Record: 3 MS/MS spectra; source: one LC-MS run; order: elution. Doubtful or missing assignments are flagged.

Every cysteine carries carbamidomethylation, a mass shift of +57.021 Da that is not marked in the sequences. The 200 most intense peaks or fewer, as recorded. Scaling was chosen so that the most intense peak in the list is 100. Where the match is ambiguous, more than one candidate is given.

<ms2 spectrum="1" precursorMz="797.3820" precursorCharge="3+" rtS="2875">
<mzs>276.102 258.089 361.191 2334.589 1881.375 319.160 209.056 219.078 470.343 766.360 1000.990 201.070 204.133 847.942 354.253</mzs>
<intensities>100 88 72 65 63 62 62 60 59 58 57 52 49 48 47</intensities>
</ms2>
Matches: {"MSGLGGQGAVTAAHVM(+15.99)AMAANKDGK picked at isotope +1": "45%", "MSGLGGQGAVTAAHVMAM(+15.99)AANKDGK picked at isotope +1": "40%"}
These differ only in where the modification sits.
Taxon: Nitrospira moscoviensis
Fragment annotation, taking the likeliest candidate: [(201.070, "b2-H2O+"), (204.133, "y2+"), (219.078, "b2+"), (258.089, "b3-H2O+"), (276.102, "b3+"), (319.160, "y3+"), (766.360, "y15++"), (1000.990, "y21++")]

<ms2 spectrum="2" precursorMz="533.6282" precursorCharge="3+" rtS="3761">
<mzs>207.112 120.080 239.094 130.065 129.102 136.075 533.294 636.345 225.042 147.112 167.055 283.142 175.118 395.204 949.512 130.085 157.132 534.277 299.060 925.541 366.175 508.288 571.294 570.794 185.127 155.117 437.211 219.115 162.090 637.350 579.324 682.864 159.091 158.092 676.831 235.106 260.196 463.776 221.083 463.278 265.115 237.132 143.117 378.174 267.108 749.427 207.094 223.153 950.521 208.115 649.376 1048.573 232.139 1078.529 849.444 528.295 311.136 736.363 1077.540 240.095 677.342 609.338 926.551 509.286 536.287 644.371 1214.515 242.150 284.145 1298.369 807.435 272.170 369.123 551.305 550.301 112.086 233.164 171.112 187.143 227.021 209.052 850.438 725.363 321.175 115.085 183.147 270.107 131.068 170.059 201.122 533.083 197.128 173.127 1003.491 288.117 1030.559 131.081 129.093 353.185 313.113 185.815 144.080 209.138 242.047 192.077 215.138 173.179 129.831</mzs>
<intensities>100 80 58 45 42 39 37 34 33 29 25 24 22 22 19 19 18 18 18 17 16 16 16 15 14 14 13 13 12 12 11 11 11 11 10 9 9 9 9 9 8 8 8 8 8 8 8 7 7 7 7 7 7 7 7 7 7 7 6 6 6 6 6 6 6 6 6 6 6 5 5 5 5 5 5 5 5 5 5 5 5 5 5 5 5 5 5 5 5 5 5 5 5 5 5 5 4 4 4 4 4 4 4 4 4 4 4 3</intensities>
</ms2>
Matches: {"IAVEHVAELGALYGR picked at isotope +1": "99%"}
Intensity explained: 28% | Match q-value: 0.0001 | Taxon: Nitrospira moscoviensis
Fragment annotation: [(112.086, "immonium R-NH3"), (136.075, "immonium Y"), (157.132, "a2+"), (158.092, "y1-NH3+"), (175.118, "y1+"), (185.127, "b2+"), (232.139, "y2+"), (242.150, "int(LGA)"), (366.175, "int(VEH)"), (378.174, "y3-NH3+"), (395.204, "y3+"), (437.211, "int(AVEH)"), (508.288, "y4+"), (533.294, "precursor+++"), (550.301, "b5+"), (551.305, "b5+ iso1"), (579.324, "y5+"), (636.345, "y6+"), (637.350, "y6+ iso1"), (649.376, "b6+"), (749.427, "y7+"), (849.444, "b8+"), (949.512, "y9+"), (950.521, "y9+ iso1"), (1030.559, "y10-H2O+"), (1048.573, "y10+")]

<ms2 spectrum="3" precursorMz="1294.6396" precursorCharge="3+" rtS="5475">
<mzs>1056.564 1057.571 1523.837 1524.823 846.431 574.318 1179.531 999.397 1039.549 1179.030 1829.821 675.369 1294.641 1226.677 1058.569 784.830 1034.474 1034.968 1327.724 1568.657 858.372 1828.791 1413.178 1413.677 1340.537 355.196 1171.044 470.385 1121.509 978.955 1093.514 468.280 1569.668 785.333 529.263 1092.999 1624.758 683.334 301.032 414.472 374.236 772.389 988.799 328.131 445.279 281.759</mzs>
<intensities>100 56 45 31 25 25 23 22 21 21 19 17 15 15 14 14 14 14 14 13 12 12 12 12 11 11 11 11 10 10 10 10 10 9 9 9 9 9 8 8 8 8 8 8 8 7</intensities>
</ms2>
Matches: {"DTSEAETGHAFGHLDFLKEVGDPVTGIPIGNTEANLK picked at isotope +2": "90%"}
Intensity explained: 76% | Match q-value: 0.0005 | Taxon: Nitrospira moscoviensis
Fragment annotation: [(355.196, "int(PVTG)"), (374.236, "y3+"), (445.279, "y4+"), (468.280, "int(PVTGI)"), (574.318, "y5+"), (675.369, "y6+"), (772.389, "y7-NH3+"), (784.830, "b15++"), (785.333, "b15++ iso1"), (846.431, "y8+"), (858.372, "b16++"), (978.955, "b18++"), (999.397, "b10+"), (1034.474, "b19-H2O++"), (1034.968, "b19-H2O++ iso1"), (1039.549, "y10-NH3+"), (1056.564, "y10+"), (1057.571, "y10+ iso1"), (1058.569, "y10+ iso2"), (1092.999, "b20++"), (1121.509, "b21++"), (1179.030, "b22++"), (1179.531, "b22++ iso1"), (1226.677, "y12+"), (1327.724, "y13+"), (1340.537, "b13+"), (1523.837, "y15+"), (1568.657, "b15+"), (1569.668, "b15+ iso1"), (1828.791, "b17+")]

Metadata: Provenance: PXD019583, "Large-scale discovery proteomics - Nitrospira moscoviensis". The sample material stems from Nitrospira moscoviensis. The protease used was trypsin. Mass spectrometer used: Q Exactive.